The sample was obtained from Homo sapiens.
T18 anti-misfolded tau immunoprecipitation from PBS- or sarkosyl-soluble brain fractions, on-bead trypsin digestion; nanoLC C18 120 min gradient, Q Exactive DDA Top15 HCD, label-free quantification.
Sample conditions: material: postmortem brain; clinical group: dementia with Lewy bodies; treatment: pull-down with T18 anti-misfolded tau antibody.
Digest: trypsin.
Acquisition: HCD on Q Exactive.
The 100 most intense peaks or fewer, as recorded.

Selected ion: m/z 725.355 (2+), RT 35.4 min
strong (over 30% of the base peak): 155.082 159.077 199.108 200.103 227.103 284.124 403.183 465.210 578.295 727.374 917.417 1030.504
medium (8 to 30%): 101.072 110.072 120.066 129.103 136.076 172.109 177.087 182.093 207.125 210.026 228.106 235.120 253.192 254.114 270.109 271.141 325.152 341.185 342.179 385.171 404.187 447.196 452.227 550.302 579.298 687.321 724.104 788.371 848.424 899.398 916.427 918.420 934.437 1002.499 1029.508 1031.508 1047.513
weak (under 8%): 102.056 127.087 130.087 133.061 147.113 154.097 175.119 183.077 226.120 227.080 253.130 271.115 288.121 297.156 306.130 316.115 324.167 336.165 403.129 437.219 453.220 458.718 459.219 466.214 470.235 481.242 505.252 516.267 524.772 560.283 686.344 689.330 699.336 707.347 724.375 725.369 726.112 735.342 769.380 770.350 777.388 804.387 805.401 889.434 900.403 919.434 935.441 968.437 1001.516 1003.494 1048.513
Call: QAAAQPHTEIPEGT
Chance of being right: 99%
Other candidates: n/a
Modifications: none
Chemical formula: C61H96N18O23
Explained intensity: 71%
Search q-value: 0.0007
Taxon: Homo sapiens
Observed mass: 1448.695 Da
Residues whose order the peaks leave open: Q1-A2, P6-T8
Peak assignments: 101.07 [a1] | 102.06 [y1-H2O] | 110.07 [immonium H] | 120.07 [y1] | 159.08 [y2-H2O] | 172.11 [a2] | 177.09 [y2] | 182.09 [b2-H2O] | 183.08 [b2-NH3] | 199.11 [internal-PE-CO] | 200.10 [b2] | 207.13 [internal-PH-CO] | 226.12 [internal-QP] | 227.10 [internal-PE] | 228.11 [internal-PE isotope] | 235.12 [internal-PH] | 253.13 [b3-H2O] | 254.11 [b3-NH3] | 271.14 [b3] | 284.12 [internal-PEG] | 288.12 [y3-H2O] | 297.16 [internal-AQP] | 306.13 [y3] | 324.17 [b4-H2O] | 325.15 [b4-NH3] | 336.17 [internal-PHT] | 342.18 [b4] | 385.17 [y4-H2O] | 403.18 [y4] | 404.19 [y4 isotope] | 452.23 [b5-H2O] | 458.72 [b9-H2O(2+)] | 459.22 [b9-H2O(2+) isotope] | 465.21 [internal-PHTE] | 466.21 [internal-PHTE isotope] | 470.24 [b5] | 481.24 [internal-HTEI] | 516.27 [y5] | 578.30 [internal-PHTEI] | 579.30 [internal-PHTEI isotope] | 686.34 [b7-H2O] | 687.32 [b7-NH3] | 788.37 [b8-NH3] | 805.40 [b8] | 916.43 [b9-H2O] | 917.42 [b9-NH3] | 918.42 [b9-NH3 isotope] | 934.44 [b9] | 935.44 [b9 isotope] | 1029.51 [b10-H2O] | 1030.50 [b10-NH3] | 1031.51 [b10-NH3 isotope] | 1047.51 [b10] | 1048.51 [b10 isotope]